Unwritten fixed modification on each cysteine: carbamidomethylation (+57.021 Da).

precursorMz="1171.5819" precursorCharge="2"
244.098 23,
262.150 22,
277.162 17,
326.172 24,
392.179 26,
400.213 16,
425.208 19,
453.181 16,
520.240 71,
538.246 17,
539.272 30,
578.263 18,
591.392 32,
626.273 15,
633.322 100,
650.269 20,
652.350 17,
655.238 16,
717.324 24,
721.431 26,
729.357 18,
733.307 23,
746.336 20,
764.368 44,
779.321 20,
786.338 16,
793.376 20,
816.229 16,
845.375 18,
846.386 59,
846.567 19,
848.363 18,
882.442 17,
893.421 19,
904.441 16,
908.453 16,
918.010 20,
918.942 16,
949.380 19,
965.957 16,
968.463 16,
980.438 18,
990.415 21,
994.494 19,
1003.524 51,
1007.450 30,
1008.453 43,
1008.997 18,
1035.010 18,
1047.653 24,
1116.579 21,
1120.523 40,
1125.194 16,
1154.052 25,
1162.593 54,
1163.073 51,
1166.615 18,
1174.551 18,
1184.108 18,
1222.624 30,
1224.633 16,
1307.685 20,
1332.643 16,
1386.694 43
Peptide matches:
  YIDQIMQDLPEEFEFAILK - 90%
Modifications: none
Chemical formula: C109H164N22O33S
Precursor mass error: -2.5 ppm
Share of listed intensity explained: 33%
Measured neutral mass: 2341.149 Da
Annotated peaks:
244.098 23 ?,
262.150 22 ?,
277.162 17 ?,
326.172 24 internal DLP,
392.179 26 b(3),
400.213 16 ?,
425.208 19 ?,
453.181 16 ?,
520.240 71 b(4),
538.246 17 ?,
539.272 30 ?,
578.263 18 ?,
591.392 32 y(5),
626.273 15 ?,
633.322 100 b(5),
650.269 20 ?,
652.350 17 ?,
655.238 16 ?,
717.324 24 ?,
721.431 26 ?,
729.357 18 ?,
733.307 23 ?,
746.336 20 ?,
764.368 44 b(6),
779.321 20 internal PEEFEF,
786.338 16 ?,
793.376 20 ?,
816.229 16 ?,
845.375 18 ?,
846.386 59 ?,
846.567 19 ?,
848.363 18 ?,
882.442 17 ?,
893.421 19 ?,
904.441 16 ?,
908.453 16 ?,
918.010 20 ?,
918.942 16 ?,
949.380 19 ?,
965.957 16 ?,
968.463 16 ?,
980.438 18 ?,
990.415 21 b(8)-NH3,
994.494 19 ?,
1003.524 51 ?,
1007.450 30 b(8),
1008.453 43 ?,
1008.997 18 ?,
1035.010 18 ?,
1047.653 24 ?,
1116.579 21 ?,
1120.523 40 b(9),
1125.194 16 ?,
1154.052 25 ?,
1162.593 54 p-H2O²⁺,
1163.073 51 p-NH3²⁺,
1166.615 18 ?,
1174.551 18 ?,
1184.108 18 ?,
1222.624 30 y(10),
1224.633 16 ?,
1307.685 20 ?,
1332.643 16 ?,
1386.694 43 ?

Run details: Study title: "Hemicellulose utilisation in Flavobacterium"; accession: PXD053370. Sample: Flavobacterium sp. F52. Experimental condition: strain: DSM2064 (UW101); material: whole cells; medium: minimal A medium with xyloglucan. enzyme=trypsin. Measurements were performed with Orbitrap Fusion as the instrument.